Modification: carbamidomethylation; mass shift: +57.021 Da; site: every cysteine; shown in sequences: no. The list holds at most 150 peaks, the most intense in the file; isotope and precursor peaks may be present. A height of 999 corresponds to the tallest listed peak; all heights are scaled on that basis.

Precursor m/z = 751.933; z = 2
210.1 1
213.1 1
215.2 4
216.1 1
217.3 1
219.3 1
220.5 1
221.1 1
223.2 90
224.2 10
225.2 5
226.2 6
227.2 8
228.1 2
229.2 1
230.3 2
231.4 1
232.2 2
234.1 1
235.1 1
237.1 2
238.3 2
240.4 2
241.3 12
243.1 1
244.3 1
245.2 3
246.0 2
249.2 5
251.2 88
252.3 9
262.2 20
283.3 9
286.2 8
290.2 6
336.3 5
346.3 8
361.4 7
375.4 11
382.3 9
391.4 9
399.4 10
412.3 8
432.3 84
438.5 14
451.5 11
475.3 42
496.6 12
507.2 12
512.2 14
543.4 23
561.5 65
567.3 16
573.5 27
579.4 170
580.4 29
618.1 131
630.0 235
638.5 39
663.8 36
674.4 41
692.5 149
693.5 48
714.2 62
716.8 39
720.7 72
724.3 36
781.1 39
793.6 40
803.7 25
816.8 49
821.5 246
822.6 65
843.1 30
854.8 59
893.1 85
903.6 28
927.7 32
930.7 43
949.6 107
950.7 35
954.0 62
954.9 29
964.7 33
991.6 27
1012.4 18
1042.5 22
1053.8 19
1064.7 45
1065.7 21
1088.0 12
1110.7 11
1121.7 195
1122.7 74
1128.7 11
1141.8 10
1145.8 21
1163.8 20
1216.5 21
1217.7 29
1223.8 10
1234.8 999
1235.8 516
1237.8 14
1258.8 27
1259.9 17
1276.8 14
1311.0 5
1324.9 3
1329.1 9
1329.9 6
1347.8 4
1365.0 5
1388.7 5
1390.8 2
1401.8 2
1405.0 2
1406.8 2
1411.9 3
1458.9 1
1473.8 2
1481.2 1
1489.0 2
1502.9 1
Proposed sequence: (+42.01)-LIIGDKEIFGISR 0.90
Elemental formula: C69H115N17O20; Explained intensity: 63%; From protein: Bifunctional ligase/repressor BirA (birA, P06709); Position in protein: 278-290; Species: Escherichia coli; Neutral mass: 1501.851 Da; Residues the ladder does not order: L1-I2, G10-I11, S12-R13
Assigned peaks:
b2-H2O 251.2
y2 262.2
y4 432.3
y8(2+) 475.3
y5 579.4
y5 isotope 580.4
y11(2+) 618.1
y6 692.5
y6 isotope 693.5
b7-H2O 793.6
y7 821.5
y7 isotope 822.6
y8 949.6
y8 isotope 950.7
y9 1064.7
y9 isotope 1065.7
y10 1121.7
y10 isotope 1122.7
y11-NH3 1217.7
y11 1234.8
y11 isotope 1235.8

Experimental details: Organism of origin: Homo sapiens. The sample: strain: MDA-MB-231; material: cells; extract: avidin pulldown of biotinylated proteins. Protease: trypsin. For these measurements the instrument was LTQ Orbitrap Velos. The fragment scans are low resolution (about ±0.5 m/z).